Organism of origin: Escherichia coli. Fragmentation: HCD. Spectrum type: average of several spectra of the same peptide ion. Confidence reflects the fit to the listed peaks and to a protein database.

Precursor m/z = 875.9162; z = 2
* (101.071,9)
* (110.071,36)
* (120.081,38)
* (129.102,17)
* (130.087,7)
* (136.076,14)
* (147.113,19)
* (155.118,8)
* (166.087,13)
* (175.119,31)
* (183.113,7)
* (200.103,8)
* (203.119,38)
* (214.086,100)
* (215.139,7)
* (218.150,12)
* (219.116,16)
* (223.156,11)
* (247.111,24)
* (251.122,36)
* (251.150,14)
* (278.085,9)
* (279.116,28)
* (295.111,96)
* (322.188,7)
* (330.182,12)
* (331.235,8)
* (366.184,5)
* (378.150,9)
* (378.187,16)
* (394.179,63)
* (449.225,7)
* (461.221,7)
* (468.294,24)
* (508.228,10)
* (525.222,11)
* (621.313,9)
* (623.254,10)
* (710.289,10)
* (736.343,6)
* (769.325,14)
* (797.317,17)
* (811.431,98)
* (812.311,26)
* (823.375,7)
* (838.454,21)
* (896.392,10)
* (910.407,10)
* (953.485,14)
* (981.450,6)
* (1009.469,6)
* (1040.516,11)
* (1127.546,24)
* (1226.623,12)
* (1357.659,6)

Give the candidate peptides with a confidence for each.
FM[Oxidation]VMVSSN[Deamidated]GGQQHIAK
Certainty: confident, 98%

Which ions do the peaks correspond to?
101.07 imm(Q); 110.07 imm(H); 120.08 imm(F); 129.10 y1-H2O; 130.09 y1-NH3; 147.11 y1; 218.15 y2; 295.11 b2; 322.19 internal HIA; 330.18 b3-CH4SO; 331.24 y3; 366.18 a3; 378.15 internal M[Oxidation]VM; 394.18 b3; 461.22 b4-CH4SO; 468.29 y4; 525.22 b4; 838.45 y8; 953.49 y9; 1040.52 y10; 1127.55 y11; 1226.62 y12; 1357.66 y13

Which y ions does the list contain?
y1, y2, y3, y4, y8, y9, y10, y11, y12 and y13.

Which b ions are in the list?
b2, b3 and b4.

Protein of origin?
Tol-Pal system protein TolB (tolB, P0A855), residues 345 to 360.

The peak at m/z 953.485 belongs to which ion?
The ion y9 accounts for m/z 953.485: the last 9 residues (NGGQQHIAK), charge 1+.